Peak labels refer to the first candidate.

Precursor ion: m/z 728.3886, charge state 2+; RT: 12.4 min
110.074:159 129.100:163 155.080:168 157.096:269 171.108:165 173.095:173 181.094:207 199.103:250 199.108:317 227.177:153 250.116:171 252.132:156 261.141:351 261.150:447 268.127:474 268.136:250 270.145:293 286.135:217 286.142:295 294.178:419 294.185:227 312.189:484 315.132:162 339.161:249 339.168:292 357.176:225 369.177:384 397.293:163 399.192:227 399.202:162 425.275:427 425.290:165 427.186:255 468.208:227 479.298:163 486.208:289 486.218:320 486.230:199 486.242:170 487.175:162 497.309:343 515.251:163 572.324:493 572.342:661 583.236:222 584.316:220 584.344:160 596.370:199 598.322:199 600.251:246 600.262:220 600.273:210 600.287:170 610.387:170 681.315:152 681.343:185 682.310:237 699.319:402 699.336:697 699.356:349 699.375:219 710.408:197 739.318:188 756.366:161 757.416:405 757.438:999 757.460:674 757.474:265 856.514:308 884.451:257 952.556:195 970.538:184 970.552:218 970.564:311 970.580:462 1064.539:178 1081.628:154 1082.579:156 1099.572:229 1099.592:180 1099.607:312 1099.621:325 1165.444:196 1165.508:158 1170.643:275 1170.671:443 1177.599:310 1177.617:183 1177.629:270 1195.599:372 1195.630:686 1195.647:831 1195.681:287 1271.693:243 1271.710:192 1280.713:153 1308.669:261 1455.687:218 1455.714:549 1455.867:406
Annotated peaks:
ion	m/z
y2	261.141
y5	572.324
y7	757.438
y8	856.514
y9	970.552
y10	1099.592
y11	1170.643
y12	1271.693
b3	286.142
b4	357.176
b5	486.218
b6	600.262
b7	699.336
b8	756.366
b9	884.451
b12	1195.630
b12²⁺	598.322
y9-H2O	952.556
y10-NH3	1082.579
b3-H2O	268.127
b4-H2O	339.168
b5-H2O	468.208
b6-NH3	583.236
b7-H2O	681.315
b7-NH3	682.310
b8-NH3	739.318
b11-H2O	1064.539
b12-H2O	1177.617
a2	157.096
int(PTA-H2O)	252.132
int(PTA)	270.145
int(PTI)	312.189
int(AEN)	315.132
int(PTII)	425.275
Assignment: SPTAENVGKPTIIE - 99%
Modified residues: none
Formula: C63H106N16O23
Precursor error: +0.7 ppm
Explained intensity: 37%
Cleavages seen: 9 of 13
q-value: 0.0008
From protein: Epsilon-sarcoglycan (SGCE, O43556)
Residues: 117-130
Species: Homo sapiens
Observed mass: 1454.763 Da
Residues the ladder does not order: S1-P2, P10-I12, I13-E14

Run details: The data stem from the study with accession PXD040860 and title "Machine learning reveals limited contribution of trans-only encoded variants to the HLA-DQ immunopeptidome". The sample material stems from Homo sapiens. No protease digestion was performed before the peptides were measured. MS instrument: TripleTOF 5600.